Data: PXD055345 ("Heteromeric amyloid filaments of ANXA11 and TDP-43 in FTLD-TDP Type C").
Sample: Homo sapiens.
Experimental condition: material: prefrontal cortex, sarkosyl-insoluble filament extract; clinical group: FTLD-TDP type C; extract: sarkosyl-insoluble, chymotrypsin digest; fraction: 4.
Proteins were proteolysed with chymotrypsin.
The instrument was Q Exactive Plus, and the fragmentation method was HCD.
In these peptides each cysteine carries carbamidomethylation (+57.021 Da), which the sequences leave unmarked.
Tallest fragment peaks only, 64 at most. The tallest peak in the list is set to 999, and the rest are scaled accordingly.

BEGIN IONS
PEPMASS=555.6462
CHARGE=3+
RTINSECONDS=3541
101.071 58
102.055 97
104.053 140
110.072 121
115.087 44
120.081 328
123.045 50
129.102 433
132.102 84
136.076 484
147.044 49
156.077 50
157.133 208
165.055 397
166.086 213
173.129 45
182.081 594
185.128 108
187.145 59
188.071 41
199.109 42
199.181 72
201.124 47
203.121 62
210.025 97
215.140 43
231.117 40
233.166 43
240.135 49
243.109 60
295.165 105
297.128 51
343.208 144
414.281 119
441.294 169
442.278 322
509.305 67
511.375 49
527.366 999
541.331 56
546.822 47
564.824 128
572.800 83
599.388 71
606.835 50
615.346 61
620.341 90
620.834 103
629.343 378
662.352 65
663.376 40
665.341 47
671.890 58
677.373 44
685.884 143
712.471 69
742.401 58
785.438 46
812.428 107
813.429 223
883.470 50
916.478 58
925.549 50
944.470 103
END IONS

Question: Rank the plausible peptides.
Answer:
1. KQTKIISSNQELIY (high, 99%)

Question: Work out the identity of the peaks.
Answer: [(182.08, "y1"), (136.08, "immonium Y"), (629.34, "b11^2"), (120.08, "b2-H2O^2"), (685.88, "b12^2"), (564.82, "b10^2"), (295.17, "y2"), (620.83, "b11-NH3^2"), (102.06, "immonium E"), (620.34, "b11-H2O^2"), (599.39, "b5"), (712.47, "b6"), (101.07, "immonium Q"), (240.14, "b2-NH3"), (677.37, "b12-NH3^2")]

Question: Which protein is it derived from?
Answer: Serine/threonine-protein kinase TBK1 (TBK1, Q9UHD2), residues 341 to 354.

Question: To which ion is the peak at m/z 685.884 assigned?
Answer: For m/z 685.884, the assignment is b12^2: the first 12 residues (KQTKIISSNQEL), charge 2+.

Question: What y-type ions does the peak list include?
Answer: y1 and y2.